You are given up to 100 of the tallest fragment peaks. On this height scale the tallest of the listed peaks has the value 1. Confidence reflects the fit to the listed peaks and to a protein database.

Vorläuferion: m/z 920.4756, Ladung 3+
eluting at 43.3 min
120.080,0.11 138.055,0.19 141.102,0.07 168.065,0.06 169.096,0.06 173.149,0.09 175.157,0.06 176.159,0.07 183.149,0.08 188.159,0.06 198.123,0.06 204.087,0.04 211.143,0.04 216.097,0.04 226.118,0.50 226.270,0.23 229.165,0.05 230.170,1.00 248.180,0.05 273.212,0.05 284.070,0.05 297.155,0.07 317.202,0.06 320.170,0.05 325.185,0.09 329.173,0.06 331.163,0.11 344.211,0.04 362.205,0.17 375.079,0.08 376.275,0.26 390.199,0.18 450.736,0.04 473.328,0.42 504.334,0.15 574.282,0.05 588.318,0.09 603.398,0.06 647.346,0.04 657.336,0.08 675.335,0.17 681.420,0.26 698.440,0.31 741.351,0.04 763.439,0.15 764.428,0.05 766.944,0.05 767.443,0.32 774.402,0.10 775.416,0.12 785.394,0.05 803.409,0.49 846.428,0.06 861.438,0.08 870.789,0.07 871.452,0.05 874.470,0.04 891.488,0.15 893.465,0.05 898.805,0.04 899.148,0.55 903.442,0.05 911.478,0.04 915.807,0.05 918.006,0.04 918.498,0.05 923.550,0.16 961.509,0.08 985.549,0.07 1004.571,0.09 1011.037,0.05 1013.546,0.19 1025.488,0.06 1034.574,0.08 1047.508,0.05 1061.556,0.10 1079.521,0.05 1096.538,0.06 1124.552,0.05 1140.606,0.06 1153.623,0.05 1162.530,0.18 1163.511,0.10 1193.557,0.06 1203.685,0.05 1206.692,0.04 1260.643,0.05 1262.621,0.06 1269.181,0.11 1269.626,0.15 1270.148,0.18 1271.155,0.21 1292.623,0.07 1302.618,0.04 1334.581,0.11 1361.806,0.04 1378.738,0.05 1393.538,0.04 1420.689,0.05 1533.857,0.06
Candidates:
1. (tmt)-C(cam)M(ox)TTVSWDGDK(tmt)LQC(cam)VQK(tmt), 99%
Calculated monoisotopic mass: 2758.4061 Da; Protein match: Retinol-binding protein 1 (RBP1, P09455); Residues: 83-99; Organism: Homo sapiens; Precursor neutral mass: 2758.405 Da; Residues the ladder does not order: M2-T3, W7-D8, G9-D10
Ions assigned: y1 (376.28), y2 (504.33), y3 (603.40), y4 (763.44), y5 (891.49), y6 (1004.57), y7++ (681.42), y9 (1533.86), y9++ (767.44), y11++ (918.01), y12++ (961.51), y13++ (1011.04), y14++ (1061.56), b1 (390.20), y5-NH3 (874.47), b3-CH4SO (574.28), b4-CH4SO (675.34), b5-CH4SO (774.40), b7-CH4SO (1047.51), b8-CH4SO (1162.53), b10-CH4SO (1334.58), a1 (362.21), intact tag (230.17)

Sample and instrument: The biological material was derived from Homo sapiens. Sample details: strain: SaOS-2; material: osteosarcoma cells; tmt mix: MST4 overexpression and empty vector control, three replicates each. Enzyme: trypsin. Spectra were recorded on Orbitrap Fusion using HCD fragmentation.